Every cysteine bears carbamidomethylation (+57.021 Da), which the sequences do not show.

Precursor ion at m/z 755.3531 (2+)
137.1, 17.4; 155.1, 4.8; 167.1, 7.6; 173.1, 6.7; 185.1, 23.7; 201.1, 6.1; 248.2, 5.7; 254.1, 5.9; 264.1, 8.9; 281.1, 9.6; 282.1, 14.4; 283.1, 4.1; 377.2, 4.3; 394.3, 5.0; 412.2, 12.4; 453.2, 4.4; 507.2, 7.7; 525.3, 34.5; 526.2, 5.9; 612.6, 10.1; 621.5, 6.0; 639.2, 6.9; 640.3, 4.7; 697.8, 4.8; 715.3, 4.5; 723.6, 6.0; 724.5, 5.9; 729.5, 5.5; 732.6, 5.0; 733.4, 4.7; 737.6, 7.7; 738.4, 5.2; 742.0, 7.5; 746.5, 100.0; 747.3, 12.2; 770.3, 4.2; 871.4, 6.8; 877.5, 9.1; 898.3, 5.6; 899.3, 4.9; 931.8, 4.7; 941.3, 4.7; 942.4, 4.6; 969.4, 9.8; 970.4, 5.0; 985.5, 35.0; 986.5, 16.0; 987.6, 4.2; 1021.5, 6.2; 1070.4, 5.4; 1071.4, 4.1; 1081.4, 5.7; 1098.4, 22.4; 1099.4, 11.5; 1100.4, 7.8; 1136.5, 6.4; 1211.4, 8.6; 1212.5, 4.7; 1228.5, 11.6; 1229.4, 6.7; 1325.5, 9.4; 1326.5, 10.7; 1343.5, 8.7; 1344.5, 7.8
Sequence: R(+10)DQDNMQAELNR(+10) 99%
Modifications: a heavy SILAC label on R1 and a heavy SILAC label on R12 | Chemical formula: C45[13C]12H96N14[15N]8O23S | Monoisotopic mass: 1508.6905 Da | Precursor error: +0.8 ppm | Share of listed intensity explained: 69% | Bonds covered: 10 of 11 | Protein: Kinesin-1 heavy chain (KIF5B, P33176) | Organism: Homo sapiens | Neutral mass: 1508.692 Da
Peak assignments:
137.1, 17.4 = n/a; 155.1, 4.8 = n/a; 167.1, 7.6 = y1-H2O; 173.1, 6.7 = n/a; 185.1, 23.7 = y1; 201.1, 6.1 = n/a; 248.2, 5.7 = n/a; 254.1, 5.9 = a2; 264.1, 8.9 = b2-H2O; 281.1, 9.6 = y2-H2O; 282.1, 14.4 = b2; 283.1, 4.1 = n/a; 377.2, 4.3 = n/a; 394.3, 5.0 = y3-H2O; 412.2, 12.4 = y3; 453.2, 4.4 = n/a; 507.2, 7.7 = b4-H2O; 525.3, 34.5 = b4; 526.2, 5.9 = b4 isotope; 612.6, 10.1 = n/a; 621.5, 6.0 = n/a; 639.2, 6.9 = b5; 640.3, 4.7 = n/a; 697.8, 4.8 = n/a; 715.3, 4.5 = n/a; 723.6, 6.0 = n/a; 724.5, 5.9 = n/a; 729.5, 5.5 = n/a; 732.6, 5.0 = n/a; 733.4, 4.7 = n/a; 737.6, 7.7 = n/a; 738.4, 5.2 = n/a; 742.0, 7.5 = n/a; 746.5, 100.0 = prec-H2O++; 747.3, 12.2 = n/a; 770.3, 4.2 = b6; 871.4, 6.8 = y7; 877.5, 9.1 = n/a; 898.3, 5.6 = b7; 899.3, 4.9 = n/a; 931.8, 4.7 = n/a; 941.3, 4.7 = n/a; 942.4, 4.6 = n/a; 969.4, 9.8 = b8; 970.4, 5.0 = b8 isotope; 985.5, 35.0 = y8; 986.5, 16.0 = y8 isotope; 987.6, 4.2 = n/a; 1021.5, 6.2 = n/a; 1070.4, 5.4 = a9; 1071.4, 4.1 = n/a; 1081.4, 5.7 = b9-NH3; 1098.4, 22.4 = b9; 1099.4, 11.5 = b9 isotope; 1100.4, 7.8 = n/a; 1136.5, 6.4 = n/a; 1211.4, 8.6 = b10; 1212.5, 4.7 = b10 isotope; 1228.5, 11.6 = y10; 1229.4, 6.7 = y10 isotope; 1325.5, 9.4 = b11; 1326.5, 10.7 = y11-NH3; 1343.5, 8.7 = y11; 1344.5, 7.8 = y11 isotope

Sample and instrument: Organism(s): Homo sapiens. Analysis was carried out on Orbitrap Fusion. Expect fragment mass errors of up to 0.5 m/z.